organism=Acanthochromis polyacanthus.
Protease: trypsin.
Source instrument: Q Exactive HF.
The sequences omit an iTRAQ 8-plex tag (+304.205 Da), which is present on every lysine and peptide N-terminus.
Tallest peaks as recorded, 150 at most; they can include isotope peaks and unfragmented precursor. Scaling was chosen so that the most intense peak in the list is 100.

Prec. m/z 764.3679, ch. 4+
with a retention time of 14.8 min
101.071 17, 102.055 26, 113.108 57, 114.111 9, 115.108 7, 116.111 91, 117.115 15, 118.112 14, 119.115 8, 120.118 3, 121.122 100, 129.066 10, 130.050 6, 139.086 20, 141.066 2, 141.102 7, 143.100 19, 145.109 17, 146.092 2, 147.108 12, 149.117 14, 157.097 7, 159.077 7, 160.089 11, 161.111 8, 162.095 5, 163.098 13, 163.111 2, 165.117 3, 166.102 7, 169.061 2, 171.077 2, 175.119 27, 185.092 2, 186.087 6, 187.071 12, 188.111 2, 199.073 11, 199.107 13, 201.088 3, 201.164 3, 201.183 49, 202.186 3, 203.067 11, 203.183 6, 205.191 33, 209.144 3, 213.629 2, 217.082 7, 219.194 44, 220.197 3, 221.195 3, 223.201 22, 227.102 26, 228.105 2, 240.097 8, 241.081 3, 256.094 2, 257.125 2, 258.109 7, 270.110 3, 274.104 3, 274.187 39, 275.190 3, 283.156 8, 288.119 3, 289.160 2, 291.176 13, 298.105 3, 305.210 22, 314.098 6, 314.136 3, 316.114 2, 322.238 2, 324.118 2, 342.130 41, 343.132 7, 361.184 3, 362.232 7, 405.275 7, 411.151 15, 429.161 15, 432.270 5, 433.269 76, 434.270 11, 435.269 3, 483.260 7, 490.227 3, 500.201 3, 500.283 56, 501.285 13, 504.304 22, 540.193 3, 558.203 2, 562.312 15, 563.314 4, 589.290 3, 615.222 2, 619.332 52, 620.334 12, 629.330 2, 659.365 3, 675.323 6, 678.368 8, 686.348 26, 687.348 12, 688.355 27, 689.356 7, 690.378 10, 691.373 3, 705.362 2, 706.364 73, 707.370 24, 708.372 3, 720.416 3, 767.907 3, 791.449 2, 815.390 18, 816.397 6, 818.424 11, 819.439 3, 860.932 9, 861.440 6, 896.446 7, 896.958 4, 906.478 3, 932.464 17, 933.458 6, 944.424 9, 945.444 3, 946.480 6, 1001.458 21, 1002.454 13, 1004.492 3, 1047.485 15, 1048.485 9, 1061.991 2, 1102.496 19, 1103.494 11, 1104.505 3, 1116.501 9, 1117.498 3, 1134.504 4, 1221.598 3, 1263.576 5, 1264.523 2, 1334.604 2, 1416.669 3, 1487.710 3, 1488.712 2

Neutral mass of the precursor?
(m/z − 1.00728) × 4 = 3053.442 Da.

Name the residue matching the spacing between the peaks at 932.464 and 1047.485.
The two peaks differ by 115.021; this matches aspartate (D), residue mass 115.027.

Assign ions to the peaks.
175.119: y(1)
274.187: y(2)
500.283: y(4)
629.330: y(5)
686.348: y(6)
815.390: y(7)
944.424: y(8)
1001.458: y(9)
1102.496: y(10)
767.907: y(11)^2+
860.932: y(13)^2+
896.446: y(14)^2+
1004.492: y(16)^2+
1061.991: y(17)^2+
433.269: b(1)
504.304: b(2)
619.332: b(3)
706.364: b(4)
932.464: b(6)
1047.485: b(7)
1134.504: b(8)
1263.576: b(9)
1334.604: b(10)
483.260: y(4)-NH3
688.355: b(4)-H2O
1116.501: b(8)-H2O
405.275: a(1)
678.368: a(4)
129.066: int. AG
141.066: int. TG-H2O
157.097: int. SP-CO
159.077: int. TG
185.092: int. SP
187.071: int. AD
199.073: int. SE-H2O
199.107: int. PE-CO
201.088: int. EA
203.067: int. DS
217.082: int. SE
227.102: int. PE
240.097: int. EAG-H2O
256.094: int. ADS-H2O
258.109: int. EAG
270.110: int. SEA-H2O
274.104: int. ADS
288.119: int. SEA
298.105: int. GEE-H2O
314.136: int. SPE
316.114: int. GEE
324.118: int. PED-H2O
342.130: int. PED
429.161: int. DSPE
558.203: int. PEDSE
720.416: int. GEKT
101.071: Q immonium
102.055: E immonium
305.210: tag ion
113.108: reporter ion
114.111: reporter ion
115.108: reporter ion
116.111: reporter ion
117.115: reporter ion
118.112: reporter ion
119.115: reporter ion
120.118: reporter ion
121.122: reporter ion
228.105: int. PE isotope
275.190: y(2) isotope
343.132: int. PED isotope
434.270: b(1) isotope
435.269: b(1) 2nd isotope
501.285: y(4) isotope
620.334: b(3) isotope
687.348: y(6) isotope
689.356: b(4)-H2O isotope
707.370: b(4) isotope
708.372: b(4) 2nd isotope
816.397: y(7) isotope
861.440: y(13)^2+ isotope
1002.454: y(9) isotope
1048.485: b(7) isotope
1103.494: y(10) isotope
1104.505: y(10) 2nd isotope
1117.498: b(8)-H2O isotope

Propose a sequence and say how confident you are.
QADSPEDSEAGEKTGEEGEPEVR
Probability: 99%
Other candidates: n/a
Probable second peptide in the scan: GAEQQQGQEASGQAEQVKVEGER (4+), giving y(3) 361.184, y(4) 490.227, b(3) 562.312, y(5) 589.290, b(5) 818.424, b(6) 946.480